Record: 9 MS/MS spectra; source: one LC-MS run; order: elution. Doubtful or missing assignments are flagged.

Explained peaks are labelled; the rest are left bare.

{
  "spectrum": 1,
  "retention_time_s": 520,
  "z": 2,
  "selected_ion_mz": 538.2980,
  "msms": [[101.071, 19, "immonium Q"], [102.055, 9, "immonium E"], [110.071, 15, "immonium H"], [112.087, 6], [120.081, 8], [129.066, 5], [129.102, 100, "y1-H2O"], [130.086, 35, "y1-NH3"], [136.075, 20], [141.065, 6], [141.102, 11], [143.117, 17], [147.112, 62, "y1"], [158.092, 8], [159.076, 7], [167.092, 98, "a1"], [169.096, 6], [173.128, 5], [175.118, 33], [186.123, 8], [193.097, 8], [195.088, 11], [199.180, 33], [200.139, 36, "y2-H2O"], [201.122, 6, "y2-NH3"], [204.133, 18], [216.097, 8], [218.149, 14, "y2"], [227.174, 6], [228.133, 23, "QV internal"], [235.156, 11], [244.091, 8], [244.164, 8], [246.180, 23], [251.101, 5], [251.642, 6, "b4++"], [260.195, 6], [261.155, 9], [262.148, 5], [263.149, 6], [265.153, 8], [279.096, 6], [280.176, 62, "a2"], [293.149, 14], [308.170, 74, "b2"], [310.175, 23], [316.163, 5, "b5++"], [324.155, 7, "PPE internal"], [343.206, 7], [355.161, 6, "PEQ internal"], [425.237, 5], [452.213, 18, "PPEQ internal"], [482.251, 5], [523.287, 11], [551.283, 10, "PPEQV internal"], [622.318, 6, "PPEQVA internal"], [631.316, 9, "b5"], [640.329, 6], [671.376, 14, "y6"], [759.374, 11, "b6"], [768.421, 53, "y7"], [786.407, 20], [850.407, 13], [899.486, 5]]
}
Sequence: H(+57.02)LPPEQVAK
Chance of being right: 50%
Also possible: (+57.02)-HLPPEQVAK (prob. 35%)
The peaks do not settle the modification site.

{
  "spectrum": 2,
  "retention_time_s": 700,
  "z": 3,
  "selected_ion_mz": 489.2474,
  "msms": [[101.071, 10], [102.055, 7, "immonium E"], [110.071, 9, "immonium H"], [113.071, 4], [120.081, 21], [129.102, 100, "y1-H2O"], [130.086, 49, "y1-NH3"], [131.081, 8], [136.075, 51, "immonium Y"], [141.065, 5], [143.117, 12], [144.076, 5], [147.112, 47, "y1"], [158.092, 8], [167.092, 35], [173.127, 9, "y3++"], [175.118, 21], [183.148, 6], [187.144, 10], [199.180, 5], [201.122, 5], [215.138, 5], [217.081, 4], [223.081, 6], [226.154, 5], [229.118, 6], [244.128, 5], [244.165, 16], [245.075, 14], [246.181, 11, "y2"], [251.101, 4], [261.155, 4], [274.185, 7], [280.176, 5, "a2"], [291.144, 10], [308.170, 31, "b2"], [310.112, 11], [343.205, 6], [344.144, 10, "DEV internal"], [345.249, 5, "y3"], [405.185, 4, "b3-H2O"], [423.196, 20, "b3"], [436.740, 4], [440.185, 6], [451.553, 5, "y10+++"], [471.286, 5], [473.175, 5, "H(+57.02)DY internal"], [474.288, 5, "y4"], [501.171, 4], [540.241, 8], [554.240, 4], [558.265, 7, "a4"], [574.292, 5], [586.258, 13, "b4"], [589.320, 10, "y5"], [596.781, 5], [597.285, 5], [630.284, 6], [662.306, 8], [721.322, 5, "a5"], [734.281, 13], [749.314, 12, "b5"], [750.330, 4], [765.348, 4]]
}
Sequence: LH(+57.02)DYYKDEVVK
Chance of being right: 50%
Also possible: (+57.02)-LHDYYKDEVVK (prob. 25%); none of these (prob. 25%)
The peaks do not settle the modification site.

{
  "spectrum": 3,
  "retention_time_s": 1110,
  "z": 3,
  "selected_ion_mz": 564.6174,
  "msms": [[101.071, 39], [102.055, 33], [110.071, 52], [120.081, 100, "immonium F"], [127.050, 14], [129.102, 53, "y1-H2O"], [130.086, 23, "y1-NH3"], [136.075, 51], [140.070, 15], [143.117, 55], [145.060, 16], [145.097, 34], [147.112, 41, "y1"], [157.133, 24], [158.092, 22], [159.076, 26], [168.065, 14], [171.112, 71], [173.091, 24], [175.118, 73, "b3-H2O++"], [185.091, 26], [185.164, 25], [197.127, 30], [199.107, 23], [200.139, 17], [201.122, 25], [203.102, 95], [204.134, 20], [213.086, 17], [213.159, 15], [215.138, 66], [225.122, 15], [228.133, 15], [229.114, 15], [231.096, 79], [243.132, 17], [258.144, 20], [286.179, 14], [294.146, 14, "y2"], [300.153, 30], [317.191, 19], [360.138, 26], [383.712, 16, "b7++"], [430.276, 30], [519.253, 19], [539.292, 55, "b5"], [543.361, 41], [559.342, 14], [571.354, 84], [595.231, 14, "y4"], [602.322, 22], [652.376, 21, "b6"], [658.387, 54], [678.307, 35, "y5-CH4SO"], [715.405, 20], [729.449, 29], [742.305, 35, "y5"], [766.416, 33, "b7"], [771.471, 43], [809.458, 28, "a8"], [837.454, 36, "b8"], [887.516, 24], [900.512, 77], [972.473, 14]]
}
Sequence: RPLGDINAIFDE(+57.02)M(+15.99)K
Chance of being right: 50%
Also possible: RPLGDINAIFD(+57.02)EM(+15.99)K (prob. 25%); none of these (prob. 25%)
The peaks do not settle the modification site.

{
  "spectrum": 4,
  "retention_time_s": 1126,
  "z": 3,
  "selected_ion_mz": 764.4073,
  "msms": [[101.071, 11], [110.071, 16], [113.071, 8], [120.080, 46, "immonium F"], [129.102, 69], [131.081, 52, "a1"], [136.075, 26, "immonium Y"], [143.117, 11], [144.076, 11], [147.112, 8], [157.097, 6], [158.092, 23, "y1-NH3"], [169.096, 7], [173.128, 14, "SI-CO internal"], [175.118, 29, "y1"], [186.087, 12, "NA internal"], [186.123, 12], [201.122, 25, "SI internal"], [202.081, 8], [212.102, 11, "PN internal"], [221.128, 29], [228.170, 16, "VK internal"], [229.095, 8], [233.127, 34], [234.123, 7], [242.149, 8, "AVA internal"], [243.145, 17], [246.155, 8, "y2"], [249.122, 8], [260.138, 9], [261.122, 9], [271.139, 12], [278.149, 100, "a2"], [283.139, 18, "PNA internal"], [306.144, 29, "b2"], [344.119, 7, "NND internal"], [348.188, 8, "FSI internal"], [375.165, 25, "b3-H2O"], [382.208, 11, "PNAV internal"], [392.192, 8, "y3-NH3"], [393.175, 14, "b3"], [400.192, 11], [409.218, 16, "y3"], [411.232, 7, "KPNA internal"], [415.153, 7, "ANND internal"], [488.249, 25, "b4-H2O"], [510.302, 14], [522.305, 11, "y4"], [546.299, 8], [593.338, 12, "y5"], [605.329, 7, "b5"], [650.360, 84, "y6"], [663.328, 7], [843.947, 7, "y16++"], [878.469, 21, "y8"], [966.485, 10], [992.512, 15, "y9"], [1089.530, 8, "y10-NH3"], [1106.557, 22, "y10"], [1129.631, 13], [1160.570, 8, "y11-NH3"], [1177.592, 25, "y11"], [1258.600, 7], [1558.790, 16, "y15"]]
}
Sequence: (+57.02)-TFSIVKPNAVANNDIGAIYAR
Chance of being right: 75%
Also possible: none of these (prob. 25%)

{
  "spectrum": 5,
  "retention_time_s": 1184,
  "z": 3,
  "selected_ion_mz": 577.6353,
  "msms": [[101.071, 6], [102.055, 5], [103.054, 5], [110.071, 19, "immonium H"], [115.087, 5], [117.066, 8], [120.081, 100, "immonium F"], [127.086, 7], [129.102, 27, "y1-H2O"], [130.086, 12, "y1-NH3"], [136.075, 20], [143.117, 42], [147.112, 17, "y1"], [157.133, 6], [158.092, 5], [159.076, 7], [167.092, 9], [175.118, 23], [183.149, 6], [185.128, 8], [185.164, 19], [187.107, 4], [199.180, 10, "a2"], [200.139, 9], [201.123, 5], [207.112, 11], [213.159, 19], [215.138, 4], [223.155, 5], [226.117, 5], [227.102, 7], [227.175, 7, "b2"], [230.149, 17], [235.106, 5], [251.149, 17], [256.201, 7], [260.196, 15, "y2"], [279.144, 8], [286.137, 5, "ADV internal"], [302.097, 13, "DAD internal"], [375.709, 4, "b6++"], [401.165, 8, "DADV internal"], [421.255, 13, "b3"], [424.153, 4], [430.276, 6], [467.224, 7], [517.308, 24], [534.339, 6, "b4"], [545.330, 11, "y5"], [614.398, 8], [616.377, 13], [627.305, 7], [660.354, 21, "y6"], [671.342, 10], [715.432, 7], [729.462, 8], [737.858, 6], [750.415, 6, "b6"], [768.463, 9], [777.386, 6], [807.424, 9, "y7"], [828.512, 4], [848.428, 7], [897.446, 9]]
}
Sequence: IIH(+57.02)LTDSSFDADVLK
Chance of being right: 60%
Also possible: (+57.02)-IIHLTDSSFDADVLK (prob. 15%); none of these (prob. 25%)
The peaks do not settle the modification site.

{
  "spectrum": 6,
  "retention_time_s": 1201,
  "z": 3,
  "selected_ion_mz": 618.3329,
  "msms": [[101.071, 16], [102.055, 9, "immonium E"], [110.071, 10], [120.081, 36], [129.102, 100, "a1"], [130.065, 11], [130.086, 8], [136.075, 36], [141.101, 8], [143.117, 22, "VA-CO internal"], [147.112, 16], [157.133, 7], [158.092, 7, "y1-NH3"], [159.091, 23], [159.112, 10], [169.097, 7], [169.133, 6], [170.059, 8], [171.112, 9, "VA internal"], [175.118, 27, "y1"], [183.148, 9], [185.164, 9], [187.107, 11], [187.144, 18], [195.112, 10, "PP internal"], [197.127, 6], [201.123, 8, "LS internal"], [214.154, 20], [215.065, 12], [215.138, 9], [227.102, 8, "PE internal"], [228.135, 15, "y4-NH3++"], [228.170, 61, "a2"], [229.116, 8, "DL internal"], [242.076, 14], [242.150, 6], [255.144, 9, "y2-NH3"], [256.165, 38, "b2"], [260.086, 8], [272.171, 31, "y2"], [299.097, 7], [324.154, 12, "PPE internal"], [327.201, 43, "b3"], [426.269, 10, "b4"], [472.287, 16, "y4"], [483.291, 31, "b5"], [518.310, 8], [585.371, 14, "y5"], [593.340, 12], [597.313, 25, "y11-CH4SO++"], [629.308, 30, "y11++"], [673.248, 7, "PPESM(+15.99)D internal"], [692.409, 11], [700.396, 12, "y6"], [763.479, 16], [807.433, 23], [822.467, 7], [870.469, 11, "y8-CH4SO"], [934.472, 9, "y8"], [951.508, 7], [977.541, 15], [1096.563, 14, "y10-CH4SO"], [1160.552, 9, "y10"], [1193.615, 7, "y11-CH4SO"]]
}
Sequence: (+57.02)-VVAVGLPPESM(+15.99)DLSIPR
Chance of being right: 70%
Also possible: none of these (prob. 30%)

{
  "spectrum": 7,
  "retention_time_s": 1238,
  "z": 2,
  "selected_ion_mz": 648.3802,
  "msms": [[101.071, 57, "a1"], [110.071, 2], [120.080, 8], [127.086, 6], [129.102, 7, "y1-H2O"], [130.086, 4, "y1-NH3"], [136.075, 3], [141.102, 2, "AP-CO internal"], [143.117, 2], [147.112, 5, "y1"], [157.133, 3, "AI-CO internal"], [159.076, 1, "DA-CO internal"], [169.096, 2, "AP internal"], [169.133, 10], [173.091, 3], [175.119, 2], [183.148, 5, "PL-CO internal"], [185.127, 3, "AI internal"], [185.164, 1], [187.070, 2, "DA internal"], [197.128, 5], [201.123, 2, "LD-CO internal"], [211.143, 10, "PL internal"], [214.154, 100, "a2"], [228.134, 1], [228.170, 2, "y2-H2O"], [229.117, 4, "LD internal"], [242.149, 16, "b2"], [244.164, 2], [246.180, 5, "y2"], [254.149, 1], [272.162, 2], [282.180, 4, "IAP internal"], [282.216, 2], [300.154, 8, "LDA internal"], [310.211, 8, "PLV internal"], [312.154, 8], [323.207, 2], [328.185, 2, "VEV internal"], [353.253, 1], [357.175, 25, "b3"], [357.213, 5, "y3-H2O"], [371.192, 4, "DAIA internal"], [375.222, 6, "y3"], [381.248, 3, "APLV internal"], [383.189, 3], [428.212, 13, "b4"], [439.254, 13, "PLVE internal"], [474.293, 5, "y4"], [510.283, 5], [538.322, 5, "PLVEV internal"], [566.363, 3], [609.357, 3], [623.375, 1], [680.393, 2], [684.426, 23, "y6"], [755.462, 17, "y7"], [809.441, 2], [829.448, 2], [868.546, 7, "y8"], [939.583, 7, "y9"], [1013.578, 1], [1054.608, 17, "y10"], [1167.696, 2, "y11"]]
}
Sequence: (+57.02)-ALDAIAPLVEVK
Chance of being right: 90%
Modifications: carbamidomethylation on the N-terminus
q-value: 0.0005

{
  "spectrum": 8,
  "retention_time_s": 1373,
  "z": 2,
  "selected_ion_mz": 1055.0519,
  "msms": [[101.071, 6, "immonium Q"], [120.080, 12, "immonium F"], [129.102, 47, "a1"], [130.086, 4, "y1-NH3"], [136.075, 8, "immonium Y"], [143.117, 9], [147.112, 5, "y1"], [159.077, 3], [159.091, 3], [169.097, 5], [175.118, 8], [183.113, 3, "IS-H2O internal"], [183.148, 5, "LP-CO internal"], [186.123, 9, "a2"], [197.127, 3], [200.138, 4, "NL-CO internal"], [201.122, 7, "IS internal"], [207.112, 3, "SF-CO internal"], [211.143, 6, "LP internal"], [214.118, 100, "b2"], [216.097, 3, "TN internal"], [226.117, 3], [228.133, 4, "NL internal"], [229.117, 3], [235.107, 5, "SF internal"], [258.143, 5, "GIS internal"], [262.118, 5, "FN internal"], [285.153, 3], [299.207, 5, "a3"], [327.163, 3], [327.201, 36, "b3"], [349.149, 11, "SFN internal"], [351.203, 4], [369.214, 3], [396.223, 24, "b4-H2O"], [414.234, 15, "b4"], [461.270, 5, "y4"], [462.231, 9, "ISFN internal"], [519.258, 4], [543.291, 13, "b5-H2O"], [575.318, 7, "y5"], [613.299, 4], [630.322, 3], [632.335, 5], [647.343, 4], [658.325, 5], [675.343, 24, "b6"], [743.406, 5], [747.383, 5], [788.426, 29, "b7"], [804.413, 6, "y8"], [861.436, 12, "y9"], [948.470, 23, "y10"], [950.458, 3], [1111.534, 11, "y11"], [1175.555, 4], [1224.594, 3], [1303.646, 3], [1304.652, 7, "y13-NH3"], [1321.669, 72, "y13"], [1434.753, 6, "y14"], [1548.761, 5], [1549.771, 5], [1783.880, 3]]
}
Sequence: (+57.02)-VGISFNLPLYSGGATNSQVK
Chance of being right: 55%
Also possible: (+57.02)-VGLSFNLPLYSGGATNSQVK (prob. 20%); none of these (prob. 25%)
These differ only by I and L, which have the same mass.

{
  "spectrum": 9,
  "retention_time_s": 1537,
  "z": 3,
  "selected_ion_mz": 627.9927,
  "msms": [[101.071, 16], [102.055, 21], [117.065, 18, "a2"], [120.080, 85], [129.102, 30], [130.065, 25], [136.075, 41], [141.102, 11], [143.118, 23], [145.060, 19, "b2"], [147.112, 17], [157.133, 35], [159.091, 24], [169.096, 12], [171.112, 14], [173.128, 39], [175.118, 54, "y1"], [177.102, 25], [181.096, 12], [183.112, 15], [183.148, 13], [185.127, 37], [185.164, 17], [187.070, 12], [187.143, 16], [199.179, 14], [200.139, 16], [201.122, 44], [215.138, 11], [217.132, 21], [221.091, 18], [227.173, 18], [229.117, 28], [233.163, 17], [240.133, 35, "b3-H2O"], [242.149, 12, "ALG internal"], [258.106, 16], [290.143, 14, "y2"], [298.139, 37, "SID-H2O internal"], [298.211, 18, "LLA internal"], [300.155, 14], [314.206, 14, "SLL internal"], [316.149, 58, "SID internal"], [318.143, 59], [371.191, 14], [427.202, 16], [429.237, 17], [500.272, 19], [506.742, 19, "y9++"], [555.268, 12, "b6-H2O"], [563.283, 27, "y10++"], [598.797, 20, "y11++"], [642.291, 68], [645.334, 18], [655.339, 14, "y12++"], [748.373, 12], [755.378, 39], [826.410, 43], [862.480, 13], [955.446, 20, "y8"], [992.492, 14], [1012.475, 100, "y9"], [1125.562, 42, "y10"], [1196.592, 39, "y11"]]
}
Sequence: GSIDSLLALGD(+57.02)AIPPDDR
Chance of being right: 20%
Also possible: GSIDSLLALGDAIPPD(+57.02)DR (prob. 15%); none of these (prob. 65%)
The peaks do not settle the modification site.

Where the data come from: The protein sample was treated with trypsin for digestion. Setup: Q Exactive HF, HCD.